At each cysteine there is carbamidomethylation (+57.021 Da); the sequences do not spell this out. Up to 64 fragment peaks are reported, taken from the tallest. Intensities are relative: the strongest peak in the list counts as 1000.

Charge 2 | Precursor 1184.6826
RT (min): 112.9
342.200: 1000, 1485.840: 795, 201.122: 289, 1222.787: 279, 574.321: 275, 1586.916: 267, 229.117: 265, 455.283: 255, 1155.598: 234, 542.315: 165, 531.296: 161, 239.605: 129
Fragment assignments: 1485.840 is y15, 229.117 is b2 +DI, 342.200 is b3 +L, 455.283 is b4 +L, 201.122 is a2
Candidate: DILLLDVTPLSLGVETLGGITTK - 60%
Measured neutral mass: 2367.351 Da

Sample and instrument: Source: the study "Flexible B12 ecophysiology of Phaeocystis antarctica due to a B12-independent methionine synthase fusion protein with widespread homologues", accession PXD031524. Organism(s): Phaeocystis antarctica. Peptides were produced with trypsin as the protease. Acquisition instrument: Q Exactive.